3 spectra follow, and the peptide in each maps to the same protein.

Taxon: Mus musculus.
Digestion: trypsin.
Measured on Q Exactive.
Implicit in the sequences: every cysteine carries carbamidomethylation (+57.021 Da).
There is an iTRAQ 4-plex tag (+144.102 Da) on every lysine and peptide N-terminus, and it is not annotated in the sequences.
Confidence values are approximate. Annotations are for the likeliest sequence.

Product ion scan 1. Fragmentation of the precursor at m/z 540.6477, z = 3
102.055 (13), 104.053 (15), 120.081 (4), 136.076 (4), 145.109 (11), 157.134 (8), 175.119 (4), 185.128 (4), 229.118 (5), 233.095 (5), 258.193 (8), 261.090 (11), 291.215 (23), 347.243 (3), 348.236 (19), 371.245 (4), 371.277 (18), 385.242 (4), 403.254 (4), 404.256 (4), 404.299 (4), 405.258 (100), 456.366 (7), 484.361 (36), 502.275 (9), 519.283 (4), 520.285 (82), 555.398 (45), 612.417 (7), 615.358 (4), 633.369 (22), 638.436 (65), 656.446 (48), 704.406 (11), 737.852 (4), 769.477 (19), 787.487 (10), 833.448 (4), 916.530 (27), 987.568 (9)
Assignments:
y1: 291.215
y2: 348.236
y3: 405.258
y4: 520.285
y5: 633.369
y6: 704.406
y7: 833.448
b1: 258.193
b2: 371.277
b3: 484.361
b4: 555.398
b5: 656.446
b6: 787.487
b7: 916.530
b8: 987.568
y4-H2O: 502.275
b5-H2O: 638.436
b6-H2O: 769.477
a3: 456.366
int LA-CO: 157.134
int LA: 185.128
int LN[+0.9840]: 229.118
int TM: 233.095
int ME: 261.090
E immonium: 102.055
M immonium: 104.053
cleaved tag: 145.109
Top candidate: LLLATMEALN[+0.9840]GGK
Probability: 0.99
Other possibilities: -

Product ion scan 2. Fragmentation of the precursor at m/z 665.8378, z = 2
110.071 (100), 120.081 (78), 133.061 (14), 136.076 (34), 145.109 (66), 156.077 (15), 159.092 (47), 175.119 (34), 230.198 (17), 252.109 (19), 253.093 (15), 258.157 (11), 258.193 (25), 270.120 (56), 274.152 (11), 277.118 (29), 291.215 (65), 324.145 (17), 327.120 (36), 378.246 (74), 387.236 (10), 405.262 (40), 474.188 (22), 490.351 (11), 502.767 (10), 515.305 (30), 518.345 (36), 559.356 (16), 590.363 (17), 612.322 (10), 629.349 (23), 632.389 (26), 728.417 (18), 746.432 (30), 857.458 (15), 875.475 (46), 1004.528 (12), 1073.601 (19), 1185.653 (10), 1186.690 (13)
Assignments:
y1: 133.061
y2: 270.120
b1: 258.193
b2: 405.262
b3: 518.345
b4: 632.389
b5: 746.432
b6: 875.475
y2-H2O: 252.109
y2-NH3: 253.093
b5-H2O: 728.417
b6-H2O: 857.458
a1: 230.198
a3: 490.351
int WH: 324.145
H immonium: 110.071
F immonium: 120.081
W immonium: 159.092
cleaved tag: 145.109
Top candidate: IFINNEWHN
Probability: 0.99
Other possibilities: -

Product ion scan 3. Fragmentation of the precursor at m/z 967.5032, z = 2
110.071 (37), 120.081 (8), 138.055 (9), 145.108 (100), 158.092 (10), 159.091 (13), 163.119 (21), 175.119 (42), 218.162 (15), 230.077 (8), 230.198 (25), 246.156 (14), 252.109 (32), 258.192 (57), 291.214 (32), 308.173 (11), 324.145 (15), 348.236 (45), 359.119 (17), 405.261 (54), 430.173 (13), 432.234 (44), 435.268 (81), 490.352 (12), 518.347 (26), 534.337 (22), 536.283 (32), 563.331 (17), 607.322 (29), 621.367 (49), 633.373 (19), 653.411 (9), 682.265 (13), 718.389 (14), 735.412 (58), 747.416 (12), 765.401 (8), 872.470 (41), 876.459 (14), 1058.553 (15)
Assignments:
y1: 291.214
y2: 348.236
y3: 435.268
y4: 534.337
y5: 621.367
y6: 735.412
y7: 872.470
y8: 1058.553
b1: 258.192
b2: 405.261
b3: 518.347
b4: 633.373
b5: 747.416
b6: 876.459
y6-NH3: 718.389
a1: 230.198
a3: 490.352
int N[+0.9840]N: 230.077
int HN: 252.109
int WH: 324.145
int N[+0.9840]NE: 359.119
int NEW: 430.173
H immonium: 110.071
F immonium: 120.081
W immonium: 159.091
cleaved tag: 145.108
Top candidate: IFIN[+0.9840]NEWHNSVSGK
Probability: 0.95
Other possibilities: -

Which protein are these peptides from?
Aldehyde dehydrogenase 1A1 (Aldh1a1, P24549).

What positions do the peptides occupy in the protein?
IFINNEWHN (23-31), IFINNEWHNSVSGK (23-36), LLLATMEALNGGK (101-113).

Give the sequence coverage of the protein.
27 of 501 residues, which is 5%.